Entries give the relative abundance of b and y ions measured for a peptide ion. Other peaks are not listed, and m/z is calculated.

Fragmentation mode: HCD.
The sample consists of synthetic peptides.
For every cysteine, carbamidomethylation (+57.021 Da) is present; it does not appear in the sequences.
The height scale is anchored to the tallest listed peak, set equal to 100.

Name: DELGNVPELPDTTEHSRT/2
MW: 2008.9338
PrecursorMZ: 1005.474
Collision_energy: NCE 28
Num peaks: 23
245.077 15 b2
358.161 12 b3
363.199 5 y3
415.182 6 b4
500.258 6 y4
522.241 2 y9^2
529.225 27 b5
578.783 6 y10^2
628.294 58 b6
629.300 10 y5
691.831 34 y12^2
730.348 4 y6
741.365 11 y13^2
826.897 6 y15^2
831.396 15 y7
883.439 6 y16^2
947.961 3 y17^2
967.473 7 b9
1043.475 62 y9
1156.559 11 y10
1285.602 4 y11
1382.655 100 y12
1481.723 3 y13

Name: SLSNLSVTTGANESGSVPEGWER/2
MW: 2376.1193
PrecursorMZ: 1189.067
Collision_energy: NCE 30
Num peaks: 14
175.119 6 y1
201.123 5 b2
402.198 6 b4
515.282 8 b5
547.262 15 y4
773.358 100 y6
872.426 6 y7
1016.480 6 y9
1103.512 16 y10
1232.554 6 y11
1346.597 14 y12
1474.656 22 y14
1575.703 8 y15
1676.751 17 y16

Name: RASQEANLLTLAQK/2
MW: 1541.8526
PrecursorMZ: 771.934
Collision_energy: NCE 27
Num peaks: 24
147.113 48 y1
228.146 3 b2
275.171 68 y2
346.208 79 y3
379.183 4 b7^2
435.725 29 b8^2
459.293 43 y4
492.267 23 b9^2
542.791 70 b10^2
560.340 49 y5
572.279 18 b5
599.333 17 b11^2
634.852 24 b12^2
673.424 15 y6
698.881 6 b13^2
757.359 27 b7
870.443 37 b8
900.551 5 y8
971.588 7 y9
983.527 73 b9
1084.575 56 b10
1197.659 69 b11
1268.696 100 b12
1396.754 51 b13

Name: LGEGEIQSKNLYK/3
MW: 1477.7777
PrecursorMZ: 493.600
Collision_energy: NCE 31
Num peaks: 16
147.113 29 y1
171.113 23 b2
300.155 13 b3
310.176 8 y2
486.219 3 b5
497.290 15 y8^2
537.303 6 y4
561.811 4 y9^2
590.322 41 y10^2
654.843 19 y11^2
683.354 100 y12^2
752.430 15 y6
880.489 11 y7
993.573 6 y8
1056.532 5 b10
1179.637 3 y10

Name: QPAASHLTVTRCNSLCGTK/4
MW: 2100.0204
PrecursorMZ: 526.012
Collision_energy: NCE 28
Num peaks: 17
147.113 13 y1
226.119 3 b2
248.160 2 y2
305.182 3 y3
465.213 8 y4
549.608 28 y14^3
578.619 42 y15^3
598.779 14 y10^2
602.298 53 y16^3
625.977 100 y17^3
648.313 23 y11^2
658.328 4 y18^3
665.329 3 y6
698.837 76 y12^2
755.379 42 y13^2
823.909 3 y14^2
867.425 3 y15^2

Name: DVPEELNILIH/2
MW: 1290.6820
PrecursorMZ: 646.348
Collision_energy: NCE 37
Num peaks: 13
156.077 100 y1
215.103 7 b2
269.161 33 y2
312.155 1 b3
382.245 18 y3
426.253 1 y7^2
495.329 6 y4
539.301 20 y9^2
609.372 9 y5
722.456 8 y6
851.499 14 y7
980.541 11 y8
1077.594 5 y9

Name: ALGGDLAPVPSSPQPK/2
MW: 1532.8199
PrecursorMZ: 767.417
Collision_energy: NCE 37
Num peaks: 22
147.113 2 y1
185.128 23 b2
242.150 4 b3
244.166 39 y2
299.171 2 b4
372.224 2 y3
414.198 29 b5
420.235 1 y8^2
469.277 44 y4
527.282 6 b6
556.309 13 y5
598.320 3 b7
643.341 4 y6
695.372 1 b8
740.394 100 y7
839.462 6 y8
936.515 64 y9
1007.552 16 y10
1120.636 3 y11
1235.663 1 y12
1292.684 1 y13
1349.706 2 y14

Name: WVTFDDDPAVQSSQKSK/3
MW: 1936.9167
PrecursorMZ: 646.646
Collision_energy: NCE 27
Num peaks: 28
147.113 1 y1
234.145 2 y2
286.155 13 b2
332.685 1 y6^2
362.240 1 y3
387.203 2 b3
396.714 1 y7^2
446.248 2 y8^2
481.767 1 y9^2
490.298 1 y4
530.293 15 y10^2
577.330 2 y5
587.807 4 y11^2
645.320 7 y12^2
664.362 7 y6
702.834 15 y13^2
776.368 21 y14^2
792.421 10 y7
826.892 100 y15^2
876.426 16 y16^2
879.352 1 b7
891.489 4 y8
962.527 2 y9
1047.442 2 b9
1059.579 18 y10
1174.606 2 y11
1289.633 1 y12
1404.660 4 y13